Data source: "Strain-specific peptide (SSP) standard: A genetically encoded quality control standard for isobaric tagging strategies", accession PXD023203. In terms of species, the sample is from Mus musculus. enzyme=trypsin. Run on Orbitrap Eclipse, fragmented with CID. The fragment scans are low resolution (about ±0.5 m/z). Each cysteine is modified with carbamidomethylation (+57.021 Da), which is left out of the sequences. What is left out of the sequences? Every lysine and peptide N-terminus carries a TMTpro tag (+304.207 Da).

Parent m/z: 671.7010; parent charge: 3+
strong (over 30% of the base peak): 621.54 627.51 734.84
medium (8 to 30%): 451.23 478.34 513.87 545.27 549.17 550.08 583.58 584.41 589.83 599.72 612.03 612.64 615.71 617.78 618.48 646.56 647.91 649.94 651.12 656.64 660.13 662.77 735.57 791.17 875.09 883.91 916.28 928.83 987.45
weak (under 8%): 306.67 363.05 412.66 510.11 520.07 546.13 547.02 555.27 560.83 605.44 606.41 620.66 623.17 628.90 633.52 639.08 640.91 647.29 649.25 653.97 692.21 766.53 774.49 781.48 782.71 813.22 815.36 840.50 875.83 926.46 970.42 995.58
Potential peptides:
1. AHVIVMAATNRPNSID [high]
Formula: C80[13C]7H146N24[15N]2O26S
Calculated monoisotopic mass: 2012.0798 Da
Share of listed intensity explained: 39%
Backbone bonds with an ion: 9 of 15
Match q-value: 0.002
Protein match: Transitional endoplasmic reticulum ATPase (Vcp, Q01853)
Peptide ends: one end was not made by the enzyme
Peak labels: y5+ at 545.27, y7+ at 815.36, y8+ at 916.28, y9+ at 987.45, b6++ at 478.34, b7++ at 513.87, b8++ at 549.17, b9++ at 599.72, b10++ at 656.64, b11++ at 734.84, b13++ at 840.50, b14++ at 883.91, b14+++ at 589.83, b15+++ at 627.51, b10-H2O++ at 647.91, b14-H2O++ at 875.09, y5+ 13C at 546.13